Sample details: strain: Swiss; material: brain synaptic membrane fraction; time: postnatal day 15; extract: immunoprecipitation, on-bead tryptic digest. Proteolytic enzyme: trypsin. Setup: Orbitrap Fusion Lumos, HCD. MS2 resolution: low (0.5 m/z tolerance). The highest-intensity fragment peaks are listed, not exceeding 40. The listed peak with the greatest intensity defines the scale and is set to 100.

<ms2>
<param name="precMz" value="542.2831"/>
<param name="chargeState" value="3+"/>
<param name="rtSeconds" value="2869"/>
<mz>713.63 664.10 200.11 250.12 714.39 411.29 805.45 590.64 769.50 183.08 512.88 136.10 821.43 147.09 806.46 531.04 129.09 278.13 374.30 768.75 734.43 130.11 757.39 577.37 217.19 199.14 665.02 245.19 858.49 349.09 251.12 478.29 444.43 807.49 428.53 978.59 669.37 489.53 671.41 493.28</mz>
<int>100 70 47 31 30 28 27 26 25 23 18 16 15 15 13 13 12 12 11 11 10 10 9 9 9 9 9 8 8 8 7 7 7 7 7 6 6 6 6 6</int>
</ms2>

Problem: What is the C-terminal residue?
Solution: K = lysine.

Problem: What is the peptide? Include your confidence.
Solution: AQVFYERELDNLK
Conf.: 0.99

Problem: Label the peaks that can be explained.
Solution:
129.09	y1-H2O
136.10	immonium Y
147.09	y1
183.08	b2-NH3
200.11	b2
245.19	y4(2+)
374.30	y3
444.43	y7(2+)
590.64	y9(2+)
664.10	y10(2+)
713.63	y11(2+)

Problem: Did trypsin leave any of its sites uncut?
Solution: Yes, 1: after R7.

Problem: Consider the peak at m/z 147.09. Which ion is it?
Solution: m/z 147.09 is y1: the last residue (K), charge 1+.